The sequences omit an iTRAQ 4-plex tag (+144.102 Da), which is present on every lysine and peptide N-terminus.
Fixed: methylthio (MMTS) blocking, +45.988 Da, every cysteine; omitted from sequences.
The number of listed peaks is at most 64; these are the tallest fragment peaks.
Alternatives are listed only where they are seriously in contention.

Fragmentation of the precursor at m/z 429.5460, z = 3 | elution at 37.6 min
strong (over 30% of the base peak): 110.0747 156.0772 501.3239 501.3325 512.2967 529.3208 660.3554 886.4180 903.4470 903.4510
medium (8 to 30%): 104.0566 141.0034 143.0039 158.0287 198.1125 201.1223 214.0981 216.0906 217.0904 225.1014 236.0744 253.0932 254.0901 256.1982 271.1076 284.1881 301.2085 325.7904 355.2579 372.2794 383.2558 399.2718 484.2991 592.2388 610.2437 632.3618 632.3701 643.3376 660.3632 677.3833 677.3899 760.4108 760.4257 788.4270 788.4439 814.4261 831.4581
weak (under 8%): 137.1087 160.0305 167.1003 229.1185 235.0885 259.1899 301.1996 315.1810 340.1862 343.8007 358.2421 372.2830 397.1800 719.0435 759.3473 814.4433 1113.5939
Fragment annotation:
156.0772  y(1)
271.1076  y(2)
301.2085  b(1)
529.3208  b(3)
660.3632  b(4)
788.4270  b(5)
903.4470  b(6)
253.0932  y(2)-H2O
610.2437  y(5)-NH3
383.2558  b(2)-NH3
512.2967  b(3)-NH3
643.3376  b(4)-NH3
886.4180  b(6)-NH3
372.2830  a(2)
501.3239  a(3)
632.3701  a(4)
760.4257  a(5)
201.1223  internal VE-CO
229.1185  internal VE
Interpretation: RVEMQDIDH
Probability: 99%
Mods: only the fixed ones
Calculated monoisotopic mass: 1285.6207 Da
Precursor error: -3.5 ppm
Protein: YtxH domain-containing protein (DN052_06405, A0A2W1K899)
Protein positions: 110-118
Measured neutral mass: 1285.616 Da
Residues whose order the peaks leave open: V2-E3

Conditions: Source organism: Acidithiobacillus ferrooxidans ATCC 53993. Conditions of this sample: strain: ATCC 53993; material: cells; itraq mix: control (114), adapted to 100 mM CdSO4 (115), 60 min shock in 75 mM CdSO4 (116). For digestion, trypsin was used. Instrument: TripleTOF 5600.